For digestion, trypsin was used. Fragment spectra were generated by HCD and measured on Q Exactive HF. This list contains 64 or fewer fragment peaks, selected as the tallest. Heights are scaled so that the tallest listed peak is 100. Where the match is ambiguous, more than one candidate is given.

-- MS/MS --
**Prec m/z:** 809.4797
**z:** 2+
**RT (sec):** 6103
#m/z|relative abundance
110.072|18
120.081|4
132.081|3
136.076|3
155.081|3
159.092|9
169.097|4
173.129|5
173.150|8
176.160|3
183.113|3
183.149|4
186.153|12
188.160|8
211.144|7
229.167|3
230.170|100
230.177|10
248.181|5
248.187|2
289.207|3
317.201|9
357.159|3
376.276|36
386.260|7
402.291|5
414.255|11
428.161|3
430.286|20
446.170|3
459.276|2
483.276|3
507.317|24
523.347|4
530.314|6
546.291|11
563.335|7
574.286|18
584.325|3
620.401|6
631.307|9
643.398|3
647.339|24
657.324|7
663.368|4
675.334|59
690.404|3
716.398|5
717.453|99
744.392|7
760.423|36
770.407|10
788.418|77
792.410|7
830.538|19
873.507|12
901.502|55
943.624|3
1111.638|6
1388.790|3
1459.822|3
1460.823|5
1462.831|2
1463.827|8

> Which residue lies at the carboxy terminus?
Lysine, symbol K.

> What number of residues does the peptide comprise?
Residue count: 10.

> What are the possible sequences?
[TMT6plex]-PSC[Carbamidomethyl]TIIPLMK[TMT6plex] [confident]

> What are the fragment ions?
183.149 int IP-28; 211.144 int IP; 230.170 tag ion; 376.276 y1; 386.260 a2; 414.255 b2; 507.317 y2; 546.291 a3; 574.286 b3; 620.401 y3; 647.339 a4; 657.324 b4-18; 675.334 b4; 717.453 y4; 760.423 a5; 770.407 b5-18; 788.418 b5; 830.538 y5; 873.507 a6; 901.502 b6; 943.624 y6; 1111.638 b8

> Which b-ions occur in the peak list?
b2, b3, b4, b5, b6 and b8.